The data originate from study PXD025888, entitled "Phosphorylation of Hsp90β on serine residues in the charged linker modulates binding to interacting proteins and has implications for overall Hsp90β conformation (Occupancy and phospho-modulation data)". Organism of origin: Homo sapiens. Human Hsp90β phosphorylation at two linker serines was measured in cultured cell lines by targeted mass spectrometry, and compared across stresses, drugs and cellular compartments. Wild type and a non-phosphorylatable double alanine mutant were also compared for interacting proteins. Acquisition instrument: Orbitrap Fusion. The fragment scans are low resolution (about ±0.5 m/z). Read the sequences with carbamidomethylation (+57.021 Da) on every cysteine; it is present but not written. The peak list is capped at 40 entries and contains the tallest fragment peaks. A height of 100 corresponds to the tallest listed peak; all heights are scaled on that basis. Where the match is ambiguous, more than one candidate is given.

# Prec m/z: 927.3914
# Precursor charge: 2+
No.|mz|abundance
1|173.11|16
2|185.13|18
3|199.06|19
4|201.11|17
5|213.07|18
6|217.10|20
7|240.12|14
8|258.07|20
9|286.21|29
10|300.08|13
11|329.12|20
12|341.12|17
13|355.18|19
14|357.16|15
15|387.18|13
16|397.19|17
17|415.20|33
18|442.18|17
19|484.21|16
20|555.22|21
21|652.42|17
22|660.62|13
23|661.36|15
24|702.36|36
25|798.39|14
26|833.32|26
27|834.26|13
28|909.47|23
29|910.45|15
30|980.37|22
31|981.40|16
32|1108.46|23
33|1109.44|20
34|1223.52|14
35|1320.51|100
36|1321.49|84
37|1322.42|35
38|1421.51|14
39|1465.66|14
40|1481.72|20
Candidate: ESSETPDQFMTADETR(+10)
How sure: high
Molecular formula: C68[13C]6H114N16[15N]4O33S | Intensity explained: 58% | Protein match: CD44 antigen (CD44, P16070) | Protein positions: 716-731
Fragment matches: 185.13 -> y1; 199.06 -> b2-H2O; 217.10 -> b2; 286.21 -> y2; 397.19 -> y3-H2O; 415.20 -> y3; 555.22 -> y9^2; 702.36 -> y6; 833.32 -> y7; 834.26 -> y7+i; 980.37 -> y8; 981.40 -> y8+i; 1108.46 -> y9; 1109.44 -> y9+i; 1223.52 -> y10; 1320.51 -> y11; 1321.49 -> y11+i; 1421.51 -> y12 or b13-H2O